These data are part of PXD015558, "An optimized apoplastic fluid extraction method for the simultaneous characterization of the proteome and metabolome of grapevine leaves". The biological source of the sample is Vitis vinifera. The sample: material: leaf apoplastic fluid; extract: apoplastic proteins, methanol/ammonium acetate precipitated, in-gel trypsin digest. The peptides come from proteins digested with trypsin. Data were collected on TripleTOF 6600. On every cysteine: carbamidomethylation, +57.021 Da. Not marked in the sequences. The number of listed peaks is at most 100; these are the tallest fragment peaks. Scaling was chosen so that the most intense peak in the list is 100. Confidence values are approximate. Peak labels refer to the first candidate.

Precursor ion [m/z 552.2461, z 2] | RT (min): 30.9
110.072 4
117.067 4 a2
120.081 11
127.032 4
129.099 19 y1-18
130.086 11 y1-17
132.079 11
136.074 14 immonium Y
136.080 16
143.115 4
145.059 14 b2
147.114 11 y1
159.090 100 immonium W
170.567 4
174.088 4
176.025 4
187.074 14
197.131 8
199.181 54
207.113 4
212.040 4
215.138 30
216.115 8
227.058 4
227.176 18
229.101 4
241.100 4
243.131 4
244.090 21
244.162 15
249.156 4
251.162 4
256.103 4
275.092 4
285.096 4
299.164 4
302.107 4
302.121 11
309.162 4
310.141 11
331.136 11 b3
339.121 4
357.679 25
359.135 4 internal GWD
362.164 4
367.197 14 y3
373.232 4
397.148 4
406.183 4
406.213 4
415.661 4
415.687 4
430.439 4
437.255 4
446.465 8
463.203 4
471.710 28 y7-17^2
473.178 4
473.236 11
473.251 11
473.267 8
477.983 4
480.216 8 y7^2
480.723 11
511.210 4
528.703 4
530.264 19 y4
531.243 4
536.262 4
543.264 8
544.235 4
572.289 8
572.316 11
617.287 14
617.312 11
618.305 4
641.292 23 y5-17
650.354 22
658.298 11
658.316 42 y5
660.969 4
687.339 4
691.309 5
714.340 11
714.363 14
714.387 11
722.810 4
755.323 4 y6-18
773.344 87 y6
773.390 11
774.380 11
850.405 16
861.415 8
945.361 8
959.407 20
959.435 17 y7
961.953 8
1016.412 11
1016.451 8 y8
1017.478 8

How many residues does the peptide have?
9 residues long.

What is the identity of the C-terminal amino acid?
Lysine (K).

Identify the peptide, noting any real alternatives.
SGWDQYGYK
Est. probability: 99%

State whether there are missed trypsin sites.
The peptide contains none.

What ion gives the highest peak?
m/z: 159.090 | Ion: immonium W | Description: the immonium ion of tryptophan

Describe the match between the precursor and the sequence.
The deviation from the calculated m/z of 552.2433 is +5.1 ppm.

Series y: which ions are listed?
y1, y3, y4, y5, y6, y7 and y8.